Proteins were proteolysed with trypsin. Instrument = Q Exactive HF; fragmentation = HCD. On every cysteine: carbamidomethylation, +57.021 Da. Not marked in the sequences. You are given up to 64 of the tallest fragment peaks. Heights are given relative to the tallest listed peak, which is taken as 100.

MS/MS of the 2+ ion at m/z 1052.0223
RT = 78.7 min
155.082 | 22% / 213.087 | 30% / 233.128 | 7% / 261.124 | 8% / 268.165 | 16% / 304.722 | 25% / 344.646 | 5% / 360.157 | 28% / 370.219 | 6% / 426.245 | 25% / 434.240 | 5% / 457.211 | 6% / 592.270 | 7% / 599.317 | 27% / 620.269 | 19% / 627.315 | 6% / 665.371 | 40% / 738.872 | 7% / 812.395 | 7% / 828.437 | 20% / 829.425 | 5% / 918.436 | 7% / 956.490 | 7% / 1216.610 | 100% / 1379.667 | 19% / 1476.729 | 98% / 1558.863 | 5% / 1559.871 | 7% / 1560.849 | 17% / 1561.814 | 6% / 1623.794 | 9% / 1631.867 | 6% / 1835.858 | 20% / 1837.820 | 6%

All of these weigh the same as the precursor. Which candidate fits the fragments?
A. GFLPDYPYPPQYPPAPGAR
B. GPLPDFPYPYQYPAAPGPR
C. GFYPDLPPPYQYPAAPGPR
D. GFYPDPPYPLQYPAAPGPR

Answer: B

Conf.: confident, 99%
Peak assignments: 155.082 b2+ | 213.087 internal PD | 233.128 internal PY-CO | 261.124 internal PY | 268.165 b3+ | 360.157 internal PDF | 426.245 y4+ | 457.211 internal PDFP | 599.317 a6+ | 620.269 internal PDFPY | 627.315 b6+ | 665.371 y7+ | 738.872 y13++ | 812.395 y14++ | 828.437 y8+ | 918.436 y16++ | 956.490 y9+ | 1216.610 y11+ | 1379.667 y12+ | 1476.729 y13+ | 1623.794 y14+ | 1835.858 y16+